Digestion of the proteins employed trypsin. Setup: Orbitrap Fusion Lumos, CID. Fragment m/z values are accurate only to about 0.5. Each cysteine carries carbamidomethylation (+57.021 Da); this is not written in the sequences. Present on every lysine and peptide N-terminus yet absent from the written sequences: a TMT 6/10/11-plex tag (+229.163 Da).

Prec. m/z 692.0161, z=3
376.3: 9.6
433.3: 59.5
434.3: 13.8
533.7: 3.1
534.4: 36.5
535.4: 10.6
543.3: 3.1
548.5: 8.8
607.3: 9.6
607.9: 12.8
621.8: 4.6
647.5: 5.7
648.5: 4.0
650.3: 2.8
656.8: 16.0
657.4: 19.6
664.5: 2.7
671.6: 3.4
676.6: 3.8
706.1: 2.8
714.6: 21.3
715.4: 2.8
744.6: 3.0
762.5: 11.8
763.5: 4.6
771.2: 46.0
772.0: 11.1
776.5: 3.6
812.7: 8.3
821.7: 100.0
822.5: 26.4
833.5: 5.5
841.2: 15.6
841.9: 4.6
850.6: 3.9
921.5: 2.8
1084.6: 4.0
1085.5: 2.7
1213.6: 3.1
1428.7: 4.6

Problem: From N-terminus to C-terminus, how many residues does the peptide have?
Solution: 14 residues in total.

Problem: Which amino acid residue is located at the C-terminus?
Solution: K, lysine.

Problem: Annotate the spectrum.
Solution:
376.3  y1
433.3  y2
534.4  y3
647.5  y4
762.5  y5
921.5  b6
1084.6  b7
1213.6  b8
607.3  b8(2+)
656.8  b9(2+)
714.6  b10(2+)
771.2  b11(2+)
821.7  b12(2+)
744.6  y5-H2O
533.7  b7-H2O(2+)
434.3  y2+i
535.4  y3+i
763.5  y5+i
1085.5  b7+i

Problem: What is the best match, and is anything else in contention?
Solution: CICNSGYEVDITGK (confident, 99%)

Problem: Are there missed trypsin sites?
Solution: No missed sites.

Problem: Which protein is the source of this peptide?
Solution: Fibrillin-1 (Fbn1, Q61554), residues 750 to 763.